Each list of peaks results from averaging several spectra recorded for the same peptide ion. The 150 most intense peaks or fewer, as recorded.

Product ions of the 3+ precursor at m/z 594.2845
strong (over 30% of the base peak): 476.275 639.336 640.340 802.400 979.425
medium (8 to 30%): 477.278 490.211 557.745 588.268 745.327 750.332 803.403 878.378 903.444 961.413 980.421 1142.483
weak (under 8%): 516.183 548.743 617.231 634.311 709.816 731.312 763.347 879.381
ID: FSKPSSEDTYYSLTR
Certainty: high, 99%
Modifications: none | Molecular formula: C79H117N19O28 | Calculated mass: 1779.8315 Da | Explained intensity: 89%
Annotation: 476.28 [y4], 477.28 [y4 M+1], 490.21 [b9(2+)], 516.18 [internal PSSED], 588.27 [precursor-H2O(3+)], 617.23 [internal PSSEDT], 634.31 [b6], 639.34 [y5], 640.34 [y5 M+1], 709.82 [y12(2+)], 763.35 [b7], 802.40 [y6], 803.40 [y6 M+1], 878.38 [b8], 879.38 [b8 M+1], 903.44 [y7], 961.41 [b9-H2O], 979.43 [b9], 980.42 [b9 M+1], 1142.48 [b10]

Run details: In terms of species, the sample is from Zea mays. The data were collected using CID fragmentation.